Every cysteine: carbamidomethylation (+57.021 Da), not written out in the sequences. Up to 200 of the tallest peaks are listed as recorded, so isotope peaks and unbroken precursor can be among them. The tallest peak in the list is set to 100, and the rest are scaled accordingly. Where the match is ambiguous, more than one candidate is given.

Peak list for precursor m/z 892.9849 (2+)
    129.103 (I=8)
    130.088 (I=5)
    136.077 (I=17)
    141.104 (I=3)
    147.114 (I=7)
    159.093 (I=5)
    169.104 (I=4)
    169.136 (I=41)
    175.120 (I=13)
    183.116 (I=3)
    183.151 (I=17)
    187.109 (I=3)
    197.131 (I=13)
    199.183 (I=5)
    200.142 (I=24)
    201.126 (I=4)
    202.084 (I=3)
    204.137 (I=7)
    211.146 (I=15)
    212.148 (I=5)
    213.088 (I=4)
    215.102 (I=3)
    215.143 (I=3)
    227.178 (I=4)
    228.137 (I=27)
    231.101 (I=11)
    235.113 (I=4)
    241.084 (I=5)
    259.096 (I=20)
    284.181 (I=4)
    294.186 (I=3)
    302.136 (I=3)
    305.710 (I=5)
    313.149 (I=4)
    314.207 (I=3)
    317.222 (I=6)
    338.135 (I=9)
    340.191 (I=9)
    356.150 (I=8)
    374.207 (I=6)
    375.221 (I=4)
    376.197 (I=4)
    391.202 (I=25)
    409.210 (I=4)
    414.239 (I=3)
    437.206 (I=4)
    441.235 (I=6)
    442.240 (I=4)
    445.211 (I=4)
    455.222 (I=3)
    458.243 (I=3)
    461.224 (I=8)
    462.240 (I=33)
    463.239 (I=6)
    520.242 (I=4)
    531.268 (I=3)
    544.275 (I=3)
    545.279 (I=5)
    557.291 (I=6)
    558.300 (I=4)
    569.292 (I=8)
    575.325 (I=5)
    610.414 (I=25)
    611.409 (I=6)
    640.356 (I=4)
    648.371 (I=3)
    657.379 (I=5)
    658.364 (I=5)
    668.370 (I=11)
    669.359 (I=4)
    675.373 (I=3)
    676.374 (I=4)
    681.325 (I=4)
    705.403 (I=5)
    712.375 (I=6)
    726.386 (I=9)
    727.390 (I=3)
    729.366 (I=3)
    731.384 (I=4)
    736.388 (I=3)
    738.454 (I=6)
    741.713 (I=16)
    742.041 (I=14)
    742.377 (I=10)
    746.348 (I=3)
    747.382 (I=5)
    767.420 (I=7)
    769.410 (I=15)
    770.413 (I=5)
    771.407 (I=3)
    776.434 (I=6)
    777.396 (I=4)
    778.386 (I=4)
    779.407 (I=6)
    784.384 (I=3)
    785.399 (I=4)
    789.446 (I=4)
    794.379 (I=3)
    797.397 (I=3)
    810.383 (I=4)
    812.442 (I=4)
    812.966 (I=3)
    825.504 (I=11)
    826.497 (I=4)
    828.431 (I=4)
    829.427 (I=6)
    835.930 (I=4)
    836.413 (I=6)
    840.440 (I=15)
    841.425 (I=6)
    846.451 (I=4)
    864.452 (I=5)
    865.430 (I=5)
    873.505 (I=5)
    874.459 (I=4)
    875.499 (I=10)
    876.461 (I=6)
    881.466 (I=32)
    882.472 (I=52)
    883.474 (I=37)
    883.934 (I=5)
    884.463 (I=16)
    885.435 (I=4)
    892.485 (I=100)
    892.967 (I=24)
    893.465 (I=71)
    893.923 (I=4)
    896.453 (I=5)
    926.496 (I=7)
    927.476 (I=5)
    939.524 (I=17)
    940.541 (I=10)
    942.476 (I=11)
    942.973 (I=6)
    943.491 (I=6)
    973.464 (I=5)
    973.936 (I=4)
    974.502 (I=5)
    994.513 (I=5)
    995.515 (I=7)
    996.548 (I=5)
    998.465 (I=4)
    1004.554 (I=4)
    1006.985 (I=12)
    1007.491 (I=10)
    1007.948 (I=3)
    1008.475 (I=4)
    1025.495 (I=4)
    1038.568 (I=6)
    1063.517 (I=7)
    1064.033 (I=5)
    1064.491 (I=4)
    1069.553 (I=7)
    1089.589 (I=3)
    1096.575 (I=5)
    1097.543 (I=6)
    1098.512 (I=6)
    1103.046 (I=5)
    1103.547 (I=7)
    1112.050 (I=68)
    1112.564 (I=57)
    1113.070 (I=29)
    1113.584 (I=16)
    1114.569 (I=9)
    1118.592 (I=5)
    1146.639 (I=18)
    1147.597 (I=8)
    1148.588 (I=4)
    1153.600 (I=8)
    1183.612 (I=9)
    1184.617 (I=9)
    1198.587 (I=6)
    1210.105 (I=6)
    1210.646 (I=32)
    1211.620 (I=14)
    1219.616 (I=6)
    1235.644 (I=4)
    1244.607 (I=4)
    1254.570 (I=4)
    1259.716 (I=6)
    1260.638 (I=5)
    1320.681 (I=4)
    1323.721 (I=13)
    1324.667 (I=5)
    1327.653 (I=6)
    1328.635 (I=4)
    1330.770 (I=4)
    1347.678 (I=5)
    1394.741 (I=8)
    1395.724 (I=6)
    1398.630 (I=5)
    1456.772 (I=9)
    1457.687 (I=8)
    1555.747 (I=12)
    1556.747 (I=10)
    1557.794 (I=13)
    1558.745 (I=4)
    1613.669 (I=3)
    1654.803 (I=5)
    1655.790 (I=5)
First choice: NIYAIGDVVAGPM[+15.9949]LAHK (0.95) / NIYAIGDVVAGP[+15.9949]MLAHK (0.05)
Positional isomers that this scan does not fully resolve.
Modifications: oxidation on M13 | Monoisotopic mass: 1783.9291 Da | Explained intensity: 20% | Bond coverage: 11 of 16 | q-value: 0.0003 | Taxon: Homo sapiens
Explained peaks (top candidate):
147.114: y1 +K
712.375: y6
769.410: y7 +G
840.440: y8 +A
939.524: y9 +V
1038.568: y10 +V
1153.600: y11 +D
1210.646: y12 +G
1323.721: y13 +I
1394.741: y14 +A
1557.794: y15 +Y
779.407: y15++
228.137: b2 +NI
391.202: b3 +Y
462.240: b4 +A
575.325: b5 +I
747.382: b7 +GD
846.451: b8 +V
129.103: y1-H2O
130.088: y1-NH3
1146.639: y12-CH4SO
1259.716: y13-CH4SO
445.211: b4-NH3
729.366: b7-H2O
828.431: b8-H2O
829.427: b8-NH3
927.476: b9-H2O
200.142: a2
884.463: parent-NH3++
136.077: Y immonium
463.239: b4 isotope
770.413: y7 isotope

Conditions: Origin (species): Homo sapiens. Sample conditions: strain: HK-2; material: cells; treatment: sodium oxalate. The digestion used trypsin. Note that the data were acquired on Q Exactive with HCD fragmentation.